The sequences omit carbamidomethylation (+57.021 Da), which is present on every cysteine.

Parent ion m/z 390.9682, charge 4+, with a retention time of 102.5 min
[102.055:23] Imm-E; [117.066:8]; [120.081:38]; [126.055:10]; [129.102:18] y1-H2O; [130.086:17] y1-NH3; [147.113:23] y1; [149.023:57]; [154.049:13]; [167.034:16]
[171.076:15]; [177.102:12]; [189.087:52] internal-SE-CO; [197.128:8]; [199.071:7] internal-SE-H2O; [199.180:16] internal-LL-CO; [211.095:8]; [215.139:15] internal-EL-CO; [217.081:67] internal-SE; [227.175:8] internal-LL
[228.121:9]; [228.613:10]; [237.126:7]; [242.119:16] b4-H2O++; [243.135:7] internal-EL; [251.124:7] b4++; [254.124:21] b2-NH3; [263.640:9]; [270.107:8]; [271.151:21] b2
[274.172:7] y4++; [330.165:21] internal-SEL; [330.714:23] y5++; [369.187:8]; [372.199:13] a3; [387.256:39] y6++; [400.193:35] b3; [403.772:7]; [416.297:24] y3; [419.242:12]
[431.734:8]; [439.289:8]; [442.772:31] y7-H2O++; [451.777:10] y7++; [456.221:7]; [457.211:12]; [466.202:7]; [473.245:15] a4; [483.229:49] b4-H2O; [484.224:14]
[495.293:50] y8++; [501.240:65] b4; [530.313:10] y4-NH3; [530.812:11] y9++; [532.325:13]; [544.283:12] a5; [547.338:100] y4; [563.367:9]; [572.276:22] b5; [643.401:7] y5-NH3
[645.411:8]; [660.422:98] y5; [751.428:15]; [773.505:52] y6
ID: NRETASELLMRLK 99%
Modified residues: none; Chemical formula: C65H117N21O21S; Cleavages seen: 10 of 12; Protein match: Spectrin beta chain, non-erythrocytic 1 (SPTBN1, Q01082); Position in protein: 1260-1272; Protein's organism: Homo sapiens; Neutral mass: 1559.844 Da

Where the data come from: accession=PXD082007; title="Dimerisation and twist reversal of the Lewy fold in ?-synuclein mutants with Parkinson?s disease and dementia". The sample was prepared from Homo sapiens. Protease for the digest: trypsin. For these spectra the fragmentation method was HCD.